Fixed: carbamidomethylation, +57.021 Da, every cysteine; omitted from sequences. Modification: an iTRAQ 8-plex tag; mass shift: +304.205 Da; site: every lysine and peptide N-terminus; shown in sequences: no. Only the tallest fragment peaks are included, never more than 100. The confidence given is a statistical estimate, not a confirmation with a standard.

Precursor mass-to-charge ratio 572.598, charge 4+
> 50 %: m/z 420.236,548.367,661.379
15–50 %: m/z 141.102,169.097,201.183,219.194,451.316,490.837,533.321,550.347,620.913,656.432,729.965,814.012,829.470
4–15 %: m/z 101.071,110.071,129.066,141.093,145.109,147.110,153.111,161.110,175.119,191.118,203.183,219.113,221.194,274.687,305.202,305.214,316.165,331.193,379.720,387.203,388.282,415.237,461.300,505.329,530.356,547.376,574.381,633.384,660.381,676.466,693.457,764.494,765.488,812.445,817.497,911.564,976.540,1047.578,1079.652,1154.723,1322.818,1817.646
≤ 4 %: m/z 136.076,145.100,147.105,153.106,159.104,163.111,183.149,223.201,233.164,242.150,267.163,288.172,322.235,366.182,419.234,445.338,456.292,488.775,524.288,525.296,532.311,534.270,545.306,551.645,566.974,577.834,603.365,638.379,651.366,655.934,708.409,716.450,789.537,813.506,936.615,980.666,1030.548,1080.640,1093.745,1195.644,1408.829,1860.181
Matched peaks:
y1 451.316
y2 548.367
y2 2+ 274.687
y3 980.666
y3 2+ 490.837
y4 1093.745
y4 2+ 547.376
y5 2+ 620.913
y6 2+ 656.432
y7 2+ 729.965
y8 2+ 765.488
y9 2+ 814.012
b1 420.236
b2 533.321
b3 661.379
b5 829.470
b6 976.540
b7 1047.578
y2-H2O 530.356
b5-NH3 812.445
b7-NH3 1030.548
a2 505.329
a3 633.384
internal PA-CO 141.102
internal PA 169.097
internal AF-CO 191.118
internal AF 219.113
internal LQ 242.150
internal PAF 316.165
internal FAF 366.182
internal PAFA 387.203
internal PAFAF 534.270
internal FLK 693.457
internal AFLK 764.494
immonium Q 101.071
whole tag 305.214
Putative peptide: DLQPAFAFLKPK, very strong
Intensity explained: 66%
Cleavages seen: 11 of 11
Observed mass: 2286.363 Da
Residues the ladder does not order: none

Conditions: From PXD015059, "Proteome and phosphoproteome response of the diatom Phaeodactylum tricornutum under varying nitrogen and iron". Biological source: Phaeodactylum tricornutum. The instrument in this experiment was LTQ Orbitrap Velos.